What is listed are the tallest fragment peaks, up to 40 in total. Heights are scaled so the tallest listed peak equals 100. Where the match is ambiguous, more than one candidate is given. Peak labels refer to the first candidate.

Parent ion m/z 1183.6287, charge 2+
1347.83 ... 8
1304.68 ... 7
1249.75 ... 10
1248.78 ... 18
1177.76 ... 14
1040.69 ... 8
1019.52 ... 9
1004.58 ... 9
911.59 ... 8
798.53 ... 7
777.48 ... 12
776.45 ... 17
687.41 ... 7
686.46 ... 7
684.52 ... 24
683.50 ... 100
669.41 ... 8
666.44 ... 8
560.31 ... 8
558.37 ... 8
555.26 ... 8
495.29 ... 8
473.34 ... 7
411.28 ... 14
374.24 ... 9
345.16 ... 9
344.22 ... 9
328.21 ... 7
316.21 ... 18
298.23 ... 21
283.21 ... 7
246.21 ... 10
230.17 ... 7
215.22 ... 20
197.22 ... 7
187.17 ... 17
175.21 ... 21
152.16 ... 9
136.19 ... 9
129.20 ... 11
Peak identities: 175.21 -> y1 +R | 374.24 -> y3 +AK | 473.34 -> y4 +V | 683.50 -> y6 +PI | 798.53 -> y7 +D | 911.59 -> y8 +L | 1040.69 -> y9 +E | 1177.76 -> y10 +H | 1248.78 -> y11 +A | 1347.83 -> y12 +V | 215.22 -> b2 +DV | 316.21 -> b3 +T | 558.37 -> b5 +IE | 687.41 -> b6 +E | 1019.52 -> b9 +FNA | 666.44 -> y6-NH3 | 197.22 -> b2-H2O | 298.23 -> b3-H2O | 411.28 -> b4-H2O | 669.41 -> b6-H2O | 187.17 -> a2 | 684.52 -> y6 iso1 | 1249.75 -> y11 iso1
ID: DVTIEEFNAVAHELDPIVAKR (90%)
PTMs: none
Formula: C105H168N28O34
Calculated monoisotopic mass: 2365.2278 Da
Precursor mass error: +6.4 ppm
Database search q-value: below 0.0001
Source protein: Galactokinase (galK, P0A6T4)
Protein's organism: Escherichia coli
Measured neutral mass: 2365.243 Da
Order not fixed by the main ion series: D1-V2, I4-E5, F7-A9, P16-I17, A19-K20

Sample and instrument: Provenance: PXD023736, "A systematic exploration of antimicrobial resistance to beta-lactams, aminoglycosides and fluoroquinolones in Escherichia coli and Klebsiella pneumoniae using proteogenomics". The sample comes from Escherichia coli. Sample conditions: material: cell pellet; medium: Mueller-Hinton II broth; time: overnight culture. Enzyme: trypsin. Acquisition details: instrument Orbitrap Fusion Lumos, fragmentation HCD. Expect fragment mass errors of up to 0.5 m/z.